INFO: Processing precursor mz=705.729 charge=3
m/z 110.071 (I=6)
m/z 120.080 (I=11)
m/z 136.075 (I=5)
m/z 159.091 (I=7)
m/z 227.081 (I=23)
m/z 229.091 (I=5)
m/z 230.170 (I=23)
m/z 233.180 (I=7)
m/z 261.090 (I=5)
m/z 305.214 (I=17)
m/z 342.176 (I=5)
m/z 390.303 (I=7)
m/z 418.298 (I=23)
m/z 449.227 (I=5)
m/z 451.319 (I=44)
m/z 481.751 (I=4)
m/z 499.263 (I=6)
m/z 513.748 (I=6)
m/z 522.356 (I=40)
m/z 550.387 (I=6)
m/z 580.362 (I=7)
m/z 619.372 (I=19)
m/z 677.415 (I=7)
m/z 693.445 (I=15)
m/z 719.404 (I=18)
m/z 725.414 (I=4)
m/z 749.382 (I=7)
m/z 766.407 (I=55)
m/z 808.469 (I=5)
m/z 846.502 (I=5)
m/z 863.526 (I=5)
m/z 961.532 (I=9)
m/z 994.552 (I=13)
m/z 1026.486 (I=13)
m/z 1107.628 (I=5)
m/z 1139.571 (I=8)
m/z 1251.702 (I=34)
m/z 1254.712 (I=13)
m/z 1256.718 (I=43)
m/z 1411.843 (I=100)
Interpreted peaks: 451.32 y1 +K[TMTpro]; 522.36 y2 +A; 863.53 y5 +NNI; 619.37 b3 +[TMTpro]-TVN; 766.41 b4 +M[Oxidation]; 1026.49 b6 +ME; 1139.57 b7 +L; 846.50 y5-NH3; 749.38 b4-NH3; 342.18 int(INN); 305.21 intact tag
Suggested sequence: [TMTpro]-TVNM[Oxidation]MELINNIAK[TMTpro]
Estimated confidence: very strong
Other possibilities: none
Mods: a TMTpro tag on the N-terminus, oxidation on M4 and a TMTpro tag on K13; Chemical formula: C79[13C]14H161N19[15N]4O27S2; Calculated mass: 2114.1725 Da; Explained intensity: 34%; Cleavages seen: 7 of 12; Measured neutral mass: 2114.165 Da

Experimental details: Cleaved with trypsin. Run on Orbitrap Exploris 480. Processing: isotope clusters collapsed and converted to charge 1; other peaks left as measured.